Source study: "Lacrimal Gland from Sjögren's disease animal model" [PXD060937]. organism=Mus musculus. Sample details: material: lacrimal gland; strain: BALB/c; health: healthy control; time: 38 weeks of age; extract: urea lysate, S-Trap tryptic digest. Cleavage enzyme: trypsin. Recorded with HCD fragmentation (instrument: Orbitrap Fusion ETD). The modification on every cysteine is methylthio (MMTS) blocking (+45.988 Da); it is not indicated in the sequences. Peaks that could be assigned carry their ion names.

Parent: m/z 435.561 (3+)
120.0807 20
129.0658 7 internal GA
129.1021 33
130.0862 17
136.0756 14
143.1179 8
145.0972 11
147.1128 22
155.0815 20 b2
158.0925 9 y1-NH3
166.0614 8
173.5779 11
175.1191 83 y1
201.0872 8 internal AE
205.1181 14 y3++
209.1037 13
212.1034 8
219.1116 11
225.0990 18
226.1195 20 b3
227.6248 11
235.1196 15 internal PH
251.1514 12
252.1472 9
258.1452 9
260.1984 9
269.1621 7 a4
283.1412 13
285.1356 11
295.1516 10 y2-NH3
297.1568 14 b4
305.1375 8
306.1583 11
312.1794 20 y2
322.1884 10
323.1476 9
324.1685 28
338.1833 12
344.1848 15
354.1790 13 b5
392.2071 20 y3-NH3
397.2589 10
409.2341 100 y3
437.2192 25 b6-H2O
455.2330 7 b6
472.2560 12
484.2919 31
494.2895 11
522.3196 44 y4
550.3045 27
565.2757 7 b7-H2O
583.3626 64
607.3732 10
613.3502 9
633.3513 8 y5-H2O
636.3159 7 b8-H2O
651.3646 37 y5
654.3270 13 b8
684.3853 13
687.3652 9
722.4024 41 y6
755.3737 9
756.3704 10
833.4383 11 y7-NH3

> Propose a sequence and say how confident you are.
PGAAGTQAELPHR
Confidence: 0.99
Not ruled out: none